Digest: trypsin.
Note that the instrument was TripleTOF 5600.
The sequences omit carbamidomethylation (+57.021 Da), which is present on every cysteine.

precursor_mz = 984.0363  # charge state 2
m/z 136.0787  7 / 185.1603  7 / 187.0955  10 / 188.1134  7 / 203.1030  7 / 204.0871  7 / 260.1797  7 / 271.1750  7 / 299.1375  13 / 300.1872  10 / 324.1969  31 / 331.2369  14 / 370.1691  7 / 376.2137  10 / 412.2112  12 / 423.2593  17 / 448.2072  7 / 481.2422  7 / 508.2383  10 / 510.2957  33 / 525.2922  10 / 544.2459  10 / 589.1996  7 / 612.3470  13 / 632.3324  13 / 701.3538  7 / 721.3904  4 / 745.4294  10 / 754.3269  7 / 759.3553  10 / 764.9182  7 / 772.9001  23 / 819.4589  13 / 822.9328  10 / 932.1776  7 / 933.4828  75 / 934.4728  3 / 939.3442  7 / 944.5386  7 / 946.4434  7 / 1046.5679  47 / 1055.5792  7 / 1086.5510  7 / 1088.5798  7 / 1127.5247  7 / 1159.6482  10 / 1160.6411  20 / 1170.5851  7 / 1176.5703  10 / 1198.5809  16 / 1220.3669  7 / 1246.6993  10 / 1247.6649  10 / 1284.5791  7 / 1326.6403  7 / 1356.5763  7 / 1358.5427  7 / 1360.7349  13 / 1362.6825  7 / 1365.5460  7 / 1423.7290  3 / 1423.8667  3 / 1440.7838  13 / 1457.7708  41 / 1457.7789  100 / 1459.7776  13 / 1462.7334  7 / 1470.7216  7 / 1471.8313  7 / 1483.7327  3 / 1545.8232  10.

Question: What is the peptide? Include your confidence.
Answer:
1) [Gln->pyro-Glu]-QVIVSPNSLINSCLQAIK, probability 99%

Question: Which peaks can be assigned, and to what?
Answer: 299.1375 (SPN internal), 324.1969 (b3+), 331.2369 (y3+), 423.2593 (b4+), 510.2957 (b5+), 721.3904 (b7+), 772.9001 (y14++), 933.4828 (y8+), 1046.5679 (y9+), 1159.6482 (y10+), 1246.6993 (y11+), 1360.7349 (y12+), 1457.7789 (y13+)

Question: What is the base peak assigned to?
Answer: m/z 1457.7789, ion y13+, the last 13 residues (PNSLINSCLQAIK), charge 1+.

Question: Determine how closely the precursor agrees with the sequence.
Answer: The theoretical value, m/z 984.0352, yields a relative error of +1.2 ppm.

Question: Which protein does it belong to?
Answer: Protein SIEVE ELEMENT OCCLUSION B-like (E5676_scaffold216G001780, A0A5A7UNM6), residues 192 to 209.

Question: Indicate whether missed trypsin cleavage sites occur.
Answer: It has none.